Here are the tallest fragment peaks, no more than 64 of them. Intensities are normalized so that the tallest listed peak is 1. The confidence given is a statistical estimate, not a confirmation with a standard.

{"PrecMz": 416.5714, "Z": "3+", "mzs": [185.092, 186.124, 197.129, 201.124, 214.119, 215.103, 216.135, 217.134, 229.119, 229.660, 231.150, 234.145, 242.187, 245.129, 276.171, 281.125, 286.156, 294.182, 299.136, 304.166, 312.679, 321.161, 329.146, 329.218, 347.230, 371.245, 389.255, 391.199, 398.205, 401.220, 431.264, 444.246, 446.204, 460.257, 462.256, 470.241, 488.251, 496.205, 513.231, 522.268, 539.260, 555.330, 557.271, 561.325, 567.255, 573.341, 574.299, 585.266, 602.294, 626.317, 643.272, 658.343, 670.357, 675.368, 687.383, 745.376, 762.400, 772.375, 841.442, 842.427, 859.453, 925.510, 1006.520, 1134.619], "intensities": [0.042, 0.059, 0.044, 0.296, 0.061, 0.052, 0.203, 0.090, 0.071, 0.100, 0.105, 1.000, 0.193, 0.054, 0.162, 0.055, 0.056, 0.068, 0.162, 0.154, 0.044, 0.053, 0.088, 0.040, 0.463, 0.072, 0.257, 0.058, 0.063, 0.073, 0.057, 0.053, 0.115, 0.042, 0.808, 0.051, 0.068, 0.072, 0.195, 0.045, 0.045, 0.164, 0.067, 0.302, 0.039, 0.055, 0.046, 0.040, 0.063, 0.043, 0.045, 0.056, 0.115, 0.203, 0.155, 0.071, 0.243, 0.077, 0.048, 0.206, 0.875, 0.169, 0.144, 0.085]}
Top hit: IKFPSNVDISK
Assignment confidence: very high, 99%
Mods: none | Backbone bonds with an ion: 9 of 10 | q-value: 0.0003 | Species: Saccharomyces cerevisiae | Order taken from the database: S10-K11
Annotated peaks: 185.092 = PS internal, 186.124 = b3-H2O++, 201.124 = IS internal, 214.119 = NV internal, 215.103 = VD internal, 216.135 = y2-H2O, 217.134 = FP-CO internal, 229.119 = DI internal, 234.145 = y2, 242.187 = b2, 245.129 = FP internal, 276.171 = KF internal, 281.125 = PSN-H2O internal, 299.136 = PSN internal, 329.146 = NVD internal, 329.218 = y3-H2O, 347.230 = y3, 371.245 = b3-H2O, 389.255 = b3, 398.205 = PSNV internal, 444.246 = y4-H2O, 446.204 = FPSN internal, 460.257 = KFPS internal, 462.256 = y4, 513.231 = PSNVD internal, 555.330 = b5-H2O, 561.325 = y5, 573.341 = b5, 626.317 = PSNVDI internal, 658.343 = y6-NH3, 670.357 = b6-NH3, 675.368 = y6, 687.383 = b6, 745.376 = y7-NH3, 762.400 = y7, 841.442 = y8-H2O, 842.427 = y8-NH3, 859.453 = y8, 1006.520 = y9, 1134.619 = y10

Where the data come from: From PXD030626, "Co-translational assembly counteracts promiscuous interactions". The sample was obtained from Saccharomyces cerevisiae. enzyme=trypsin. Data acquired on Orbitrap Fusion Lumos. Fragment m/z values are singly charged equivalents where a charge could be assigned, and as recorded otherwise.